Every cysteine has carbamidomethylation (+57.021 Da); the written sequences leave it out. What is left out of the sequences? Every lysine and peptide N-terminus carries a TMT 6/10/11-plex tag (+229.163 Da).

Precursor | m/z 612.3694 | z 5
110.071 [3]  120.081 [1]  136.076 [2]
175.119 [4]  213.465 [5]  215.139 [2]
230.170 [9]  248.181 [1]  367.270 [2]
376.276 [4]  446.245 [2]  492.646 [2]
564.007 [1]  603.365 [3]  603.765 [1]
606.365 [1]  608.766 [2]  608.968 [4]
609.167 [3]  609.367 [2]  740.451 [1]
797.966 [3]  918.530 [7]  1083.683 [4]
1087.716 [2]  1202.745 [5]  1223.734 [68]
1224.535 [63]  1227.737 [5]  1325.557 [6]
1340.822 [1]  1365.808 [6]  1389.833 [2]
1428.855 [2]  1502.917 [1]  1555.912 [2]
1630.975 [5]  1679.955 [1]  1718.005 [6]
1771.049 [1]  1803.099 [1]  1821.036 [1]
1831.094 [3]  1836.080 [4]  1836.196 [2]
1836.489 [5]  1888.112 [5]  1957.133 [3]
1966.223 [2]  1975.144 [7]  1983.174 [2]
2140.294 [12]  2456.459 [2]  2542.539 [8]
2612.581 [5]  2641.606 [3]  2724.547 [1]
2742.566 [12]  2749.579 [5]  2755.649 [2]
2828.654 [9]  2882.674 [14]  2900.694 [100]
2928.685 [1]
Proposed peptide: TDKDGKGIQSLGSPIKVNQR (0.99)
Mods: only the fixed ones
Mass error: -0.4 ppm
Share of listed intensity explained: 24%
Bonds covered: 13 of 19
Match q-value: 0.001
Protein match: Sciellin (SCEL, O95171)
Protein positions: 300-319
Residues whose order the peaks leave open: T1-D2, K3-D4, G5-G7, P14-K16
Assignments:
175.119 → y1
1083.683 → y7
1227.737 → y9
1340.822 → y10
1555.912 → y12
2140.294 → y16
2612.581 → y18
446.245 → b2
918.530 → b4
1389.833 → b7
1502.917 → b8
1630.975 → b9
1718.005 → b10
1831.094 → b11
1888.112 → b12
1975.144 → b13
2542.539 → b16
2641.606 → b17
2755.649 → b18
1957.133 → b13-H2O
1803.099 → a11
608.766 → precursor-H2O(5+)
608.968 → precursor-NH3(5+)
230.170 → cleaved tag
609.167 → precursor-NH3(5+)+i
609.367 → precursor-NH3(5+)+2i

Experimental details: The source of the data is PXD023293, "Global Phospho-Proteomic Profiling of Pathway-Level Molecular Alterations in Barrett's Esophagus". The sample comes from Homo sapiens. Sample details: material: esophageal biopsy; multiplexed: Barrett's esophagus, paired adjacent normal and non-Barrett's control biopsies. Digestion protease: trypsin. The spectra were recorded on Q Exactive HF-X. The software merged each recognised isotope cluster into one peak at charge 1.